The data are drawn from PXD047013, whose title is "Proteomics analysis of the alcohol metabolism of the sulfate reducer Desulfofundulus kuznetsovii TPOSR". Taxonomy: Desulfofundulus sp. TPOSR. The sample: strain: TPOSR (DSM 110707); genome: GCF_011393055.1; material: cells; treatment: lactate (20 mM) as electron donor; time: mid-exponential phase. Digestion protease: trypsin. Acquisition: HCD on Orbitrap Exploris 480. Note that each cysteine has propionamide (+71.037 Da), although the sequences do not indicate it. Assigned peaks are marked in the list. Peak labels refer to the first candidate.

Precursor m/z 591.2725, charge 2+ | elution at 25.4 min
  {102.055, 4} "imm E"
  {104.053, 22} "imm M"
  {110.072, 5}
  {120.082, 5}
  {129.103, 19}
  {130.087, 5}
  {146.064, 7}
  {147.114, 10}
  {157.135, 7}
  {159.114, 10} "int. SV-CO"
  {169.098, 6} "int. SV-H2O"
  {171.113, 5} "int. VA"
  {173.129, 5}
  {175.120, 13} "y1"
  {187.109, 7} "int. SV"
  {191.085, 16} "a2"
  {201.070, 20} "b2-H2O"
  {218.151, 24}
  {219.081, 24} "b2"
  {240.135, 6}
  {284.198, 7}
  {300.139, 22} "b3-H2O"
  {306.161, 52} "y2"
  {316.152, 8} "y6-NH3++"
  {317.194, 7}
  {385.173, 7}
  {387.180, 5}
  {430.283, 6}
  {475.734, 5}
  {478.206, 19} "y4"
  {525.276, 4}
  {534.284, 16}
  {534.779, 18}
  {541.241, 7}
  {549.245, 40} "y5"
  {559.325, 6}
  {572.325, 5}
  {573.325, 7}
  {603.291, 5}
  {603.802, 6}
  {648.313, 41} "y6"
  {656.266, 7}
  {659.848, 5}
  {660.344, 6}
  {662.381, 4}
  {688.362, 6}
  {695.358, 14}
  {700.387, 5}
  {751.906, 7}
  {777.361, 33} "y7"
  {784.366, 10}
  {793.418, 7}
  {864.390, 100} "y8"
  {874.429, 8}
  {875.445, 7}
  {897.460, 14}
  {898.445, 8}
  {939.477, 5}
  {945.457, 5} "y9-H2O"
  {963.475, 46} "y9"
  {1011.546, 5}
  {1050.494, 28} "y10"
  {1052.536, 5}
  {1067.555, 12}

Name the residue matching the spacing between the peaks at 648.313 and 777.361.
The separation is 129.048, consistent with glutamate (E) at residue mass 129.043.

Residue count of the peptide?
The peptide has 11 residues.

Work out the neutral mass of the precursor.
It comes to 1180.530 Da, via (m/z − 1.00728) × 2.

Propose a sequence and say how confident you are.
MSVSEVAGDMR
Assignment confidence: very strong

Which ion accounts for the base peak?
The signal at m/z 864.390 corresponds to y8, namely the last 8 residues (SEVAGDMR), charge 1+.

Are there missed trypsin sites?
No, none.